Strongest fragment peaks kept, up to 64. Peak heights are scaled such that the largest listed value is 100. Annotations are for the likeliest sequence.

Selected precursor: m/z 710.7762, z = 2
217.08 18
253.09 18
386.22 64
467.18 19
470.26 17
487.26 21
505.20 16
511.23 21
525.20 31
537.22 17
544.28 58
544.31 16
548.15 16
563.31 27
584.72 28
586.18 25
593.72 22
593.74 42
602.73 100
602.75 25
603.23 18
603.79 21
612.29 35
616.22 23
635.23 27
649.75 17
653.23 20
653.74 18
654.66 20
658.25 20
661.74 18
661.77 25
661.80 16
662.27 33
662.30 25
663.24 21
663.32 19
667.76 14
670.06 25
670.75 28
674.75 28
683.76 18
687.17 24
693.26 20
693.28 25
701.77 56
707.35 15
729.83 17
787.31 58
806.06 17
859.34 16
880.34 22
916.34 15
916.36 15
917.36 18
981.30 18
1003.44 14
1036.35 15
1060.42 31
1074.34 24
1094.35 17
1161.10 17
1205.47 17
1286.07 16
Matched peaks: 217.08 is b2, 386.22 is y4, 487.26 is y5, 505.20 is b6, 544.28 is y6, 593.72 is y12-H2O 2+, 602.73 is y12 2+, 616.22 is b7-H2O, 658.25 is y13-H2O 2+, 701.77 is prec-H2O 2+, 787.31 is y7, 916.36 is y8, 917.36 is y8 isotope, 1060.42 is y10, 1074.34 is b11-H2O
Likeliest peptide: SESGGSEY[+79.9663]GTGPGR (0.98)
Modified residues: phosphorylation on Y8; Elemental formula: C53H82N17O27P; Calculated monoisotopic mass: 1419.5304 Da; Mass error: +5.3 ppm; Explained intensity: 35%; Taxon: Homo sapiens; Neutral mass: 1419.538 Da; Residues the ladder does not order: S1-E2, S3-G4, G5-S6, G11-R14

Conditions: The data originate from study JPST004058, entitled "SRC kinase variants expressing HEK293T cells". The specimen is from Homo sapiens. Recorded for this sample: strain: HEK293T; material: cell lysate; extract: TiO2 phosphopeptide enrichment. Protein cleavage by trypsin.